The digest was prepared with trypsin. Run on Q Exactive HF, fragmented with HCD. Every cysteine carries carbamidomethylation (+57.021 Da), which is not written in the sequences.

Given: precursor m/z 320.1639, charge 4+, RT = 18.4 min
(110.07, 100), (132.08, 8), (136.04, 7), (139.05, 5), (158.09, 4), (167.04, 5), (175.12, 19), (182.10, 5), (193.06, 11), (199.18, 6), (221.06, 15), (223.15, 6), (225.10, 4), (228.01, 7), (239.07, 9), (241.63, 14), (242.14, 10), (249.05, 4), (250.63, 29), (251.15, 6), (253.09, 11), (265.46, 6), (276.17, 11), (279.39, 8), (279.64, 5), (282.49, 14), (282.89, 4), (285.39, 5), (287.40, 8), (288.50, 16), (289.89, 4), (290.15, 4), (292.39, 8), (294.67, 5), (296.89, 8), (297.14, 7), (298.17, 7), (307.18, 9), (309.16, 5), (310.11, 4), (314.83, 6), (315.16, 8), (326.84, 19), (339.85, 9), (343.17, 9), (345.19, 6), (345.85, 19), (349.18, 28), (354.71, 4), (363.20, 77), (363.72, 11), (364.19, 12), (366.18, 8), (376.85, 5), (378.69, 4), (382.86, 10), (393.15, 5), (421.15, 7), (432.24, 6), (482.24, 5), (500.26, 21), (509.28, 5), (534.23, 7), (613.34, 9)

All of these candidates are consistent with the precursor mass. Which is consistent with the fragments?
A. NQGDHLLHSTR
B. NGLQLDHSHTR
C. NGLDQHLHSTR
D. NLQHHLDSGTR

It is A, NQGDHLLHSTR. b and y ion matches: 13 for A, 4 for B, 8 for C and 2 for D.

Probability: 99%
Peak identities: 110.07 is imm H | 158.09 is y1-NH3+ | 175.12 is y1+ | 182.10 is y3++ | 223.15 is internal HL-CO | 225.10 is b2-H2O+ | 241.63 is y4-H2O++ | 250.63 is y4++ | 251.15 is internal HL | 253.09 is internal DH | 276.17 is y2+ | 288.50 is y7+++ | 298.17 is y5-H2O++ | 307.18 is y5++ | 310.11 is internal GDH | 326.84 is y8+++ | 345.19 is y3-H2O+ | 345.85 is y9+++ | 354.71 is y6-H2O++ | 363.20 is y3+ | 363.72 is y6++ | 366.18 is internal DHL | 432.24 is y7++ | 482.24 is y4-H2O+ | 500.26 is y4+ | 613.34 is y5+